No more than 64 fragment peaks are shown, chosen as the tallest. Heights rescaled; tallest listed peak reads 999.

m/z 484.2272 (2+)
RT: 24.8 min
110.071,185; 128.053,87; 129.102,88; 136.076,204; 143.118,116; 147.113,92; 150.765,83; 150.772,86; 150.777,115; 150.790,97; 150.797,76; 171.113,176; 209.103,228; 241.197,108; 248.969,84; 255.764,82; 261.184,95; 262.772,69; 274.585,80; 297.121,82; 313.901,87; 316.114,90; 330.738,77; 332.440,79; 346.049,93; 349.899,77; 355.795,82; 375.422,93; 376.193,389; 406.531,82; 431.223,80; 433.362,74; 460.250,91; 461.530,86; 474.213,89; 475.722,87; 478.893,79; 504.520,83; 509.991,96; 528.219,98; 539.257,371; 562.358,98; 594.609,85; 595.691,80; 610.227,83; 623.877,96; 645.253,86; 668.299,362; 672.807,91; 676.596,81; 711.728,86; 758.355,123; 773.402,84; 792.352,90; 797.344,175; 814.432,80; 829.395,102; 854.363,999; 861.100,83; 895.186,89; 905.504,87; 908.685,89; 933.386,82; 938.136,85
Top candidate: IGEEYGSGR
How sure: 99%
PTMs: none | Molecular formula: C40H62N12O16 | Precursor error: -0.9 ppm | Matched intensity: 36% | From protein: Tryptophan--tRNA ligase, cytoplasmic (CHLRE_12g522350v5, A8J5U1) | Position in protein: 350-358 | Residues the ladder does not order: G6-R9
Peak labels: 376.193 y4; 539.257 y5; 668.299 y6; 797.344 y7; 854.363 y8; 171.113 b2; 143.118 a2; 316.114 int(GEE); 136.076 Y immonium

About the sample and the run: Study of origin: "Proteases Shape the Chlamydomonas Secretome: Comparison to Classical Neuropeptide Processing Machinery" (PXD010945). The biological material was derived from Chlamydomonas reinhardtii. Sample details: material: soluble secretome of mating gametes; extract: SDS-PAGE gel slice, tryptic digest. For digestion, trypsin was used. Spectra were acquired on Orbitrap Fusion.